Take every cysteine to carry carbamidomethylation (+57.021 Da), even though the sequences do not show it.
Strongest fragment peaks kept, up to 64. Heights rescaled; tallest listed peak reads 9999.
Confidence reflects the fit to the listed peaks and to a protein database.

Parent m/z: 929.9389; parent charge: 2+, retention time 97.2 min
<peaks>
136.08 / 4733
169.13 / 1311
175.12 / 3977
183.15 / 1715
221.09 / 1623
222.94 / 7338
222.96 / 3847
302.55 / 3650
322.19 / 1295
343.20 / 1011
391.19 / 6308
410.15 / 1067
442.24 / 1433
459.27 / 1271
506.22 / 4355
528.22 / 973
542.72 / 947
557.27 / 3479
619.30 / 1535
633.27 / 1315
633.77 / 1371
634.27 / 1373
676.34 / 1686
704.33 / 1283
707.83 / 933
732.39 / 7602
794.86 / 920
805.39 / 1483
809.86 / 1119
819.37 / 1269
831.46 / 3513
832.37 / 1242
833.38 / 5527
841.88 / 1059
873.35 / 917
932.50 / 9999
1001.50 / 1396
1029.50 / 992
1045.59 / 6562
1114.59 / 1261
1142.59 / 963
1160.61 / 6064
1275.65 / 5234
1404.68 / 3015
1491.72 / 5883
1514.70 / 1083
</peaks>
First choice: YGFSEDDITVLIDTDR (secure, 99%)
Chemical formula: C81H123N19O31; Calculated monoisotopic mass: 1857.8632 Da; Mass error: +0.0 ppm; Matched intensity: 55%; Bond coverage: 13 of 15; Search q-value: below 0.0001; From protein: Metacaspase-4 (KK1_040215, A0A151R7P9); Taxon: Cajanus cajan; Neutral mass: 1857.863 Da; Order taken from the database: Y1-G2, T14-D15
Annotation: y1 175.12; y3 391.19; y4 506.22; y5 619.30; y6 732.39; y7 831.46; y8 932.50; y9 1045.59; y10 1160.61; y11 1275.65; y12 1404.68; y13 1491.72; b2 221.09; Y immonium 136.08

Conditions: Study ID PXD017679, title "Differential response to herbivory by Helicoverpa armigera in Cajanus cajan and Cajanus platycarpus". The material is from Cajanus cajan. The sample: material: leaf. Cleavage enzyme: trypsin. The instrument used was Q Exactive HF.